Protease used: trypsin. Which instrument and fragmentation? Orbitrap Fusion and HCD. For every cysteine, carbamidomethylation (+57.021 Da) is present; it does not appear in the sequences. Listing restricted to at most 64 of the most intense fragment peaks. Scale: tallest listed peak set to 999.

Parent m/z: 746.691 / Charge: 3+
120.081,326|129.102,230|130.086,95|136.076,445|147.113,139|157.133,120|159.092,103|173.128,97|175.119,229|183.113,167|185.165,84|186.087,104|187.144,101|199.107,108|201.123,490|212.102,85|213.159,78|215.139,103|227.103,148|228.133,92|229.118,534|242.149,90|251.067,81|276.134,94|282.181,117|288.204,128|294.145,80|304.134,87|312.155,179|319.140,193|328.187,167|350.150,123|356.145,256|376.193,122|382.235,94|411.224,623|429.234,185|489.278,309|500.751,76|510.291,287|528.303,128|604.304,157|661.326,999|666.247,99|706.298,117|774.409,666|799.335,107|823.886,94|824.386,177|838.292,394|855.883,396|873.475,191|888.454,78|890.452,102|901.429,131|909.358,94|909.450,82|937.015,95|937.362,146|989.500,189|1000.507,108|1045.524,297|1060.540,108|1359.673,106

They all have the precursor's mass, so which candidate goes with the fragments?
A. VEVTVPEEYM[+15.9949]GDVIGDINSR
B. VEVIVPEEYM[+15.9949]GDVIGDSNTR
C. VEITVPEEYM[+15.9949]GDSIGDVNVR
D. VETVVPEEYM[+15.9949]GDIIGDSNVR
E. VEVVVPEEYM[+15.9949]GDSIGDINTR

Answer: A

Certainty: 0.99
Ion assignments:
136.076,imm. Y
175.119,y1+
185.165,VI-CO internal
199.107,PE-CO internal
201.123,a2+
213.159,VI internal
227.103,PE internal
228.133,IN internal
229.118,b2+
294.145,y5-NH3++
328.187,b3+
356.145,PEE internal
376.193,y3+
411.224,b4-H2O+
429.234,b4+
489.278,y4+
510.291,b5-H2O+
528.303,b5+
604.304,y5+
661.326,y6+
666.247,PEEYM[+15.9949] internal
774.409,y7+
823.886,y15-CH4SO++
824.386,y15-CH4SO++ isotope
855.883,y15++
873.475,y8+
1045.524,y10+